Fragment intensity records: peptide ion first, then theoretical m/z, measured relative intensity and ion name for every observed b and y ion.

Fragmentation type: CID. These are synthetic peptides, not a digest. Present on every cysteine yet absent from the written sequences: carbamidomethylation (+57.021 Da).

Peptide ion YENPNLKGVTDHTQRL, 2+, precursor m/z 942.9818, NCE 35
293.113  20 = b2
407.156  40 = b3
416.262  40 = y3
517.309  70 = y4
577.817  10 = y10++
618.252  30 = b5
634.359  30 = y11++
654.368  1000 = y5
691.381  20 = y12++
731.336  310 = b6
739.907  680 = y13++
769.395  100 = y6
796.929  340 = y14++
799.384  20 = b14++
859.431  80 = b7
861.450  50 = y15++
870.443  320 = y7
877.434  180 = b15++
916.452  100 = b8
969.511  90 = y8
1015.521  110 = b9
1026.533  880 = y9
1116.568  40 = b10
1154.628  310 = y10
1231.595  510 = b11
1267.712  70 = y11
1368.654  30 = b12
1381.755  40 = y12
1469.702  20 = b13
1478.807  60 = y13
1597.760  10 = b14

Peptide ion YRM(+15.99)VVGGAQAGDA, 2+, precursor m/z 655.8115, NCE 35
320.172  10 = b2
333.140  30 = y4
390.197  10 = b7++
425.716  30 = b8++
461.199  30 = y5
467.207  20 = b3
489.745  40 = b9++
525.263  150 = b10++
532.236  30 = y6
553.774  70 = b11++
566.276  90 = b4
574.280  40 = y12++
589.258  60 = y7
611.288  350 = b12++
646.279  1000 = y8
665.344  220 = b5
722.365  50 = b6
745.348  60 = y9
779.387  20 = b7
844.416  20 = y10
850.424  70 = b8
978.483  110 = b9
991.451  20 = y11
1049.520  50 = b10
1106.541  10 = b11

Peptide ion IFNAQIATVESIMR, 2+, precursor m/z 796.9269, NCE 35
261.160  20 = b2
306.159  60 = y2
375.203  50 = b3
418.221  20 = y7++
419.243  70 = y3
446.240  90 = b4
506.276  300 = y4
574.298  170 = b5
635.318  610 = y5
666.851  80 = y12++
687.382  340 = b6
734.387  210 = y6
740.385  60 = y13++
758.420  160 = b7
835.434  410 = y7
859.467  50 = b8
906.471  1000 = y8
958.536  200 = b9
1019.555  470 = y9
1087.578  100 = b10
1147.614  240 = y10
1174.610  30 = b11
1218.651  110 = y11
1287.694  30 = b12
1332.694  160 = y12
1418.735  30 = b13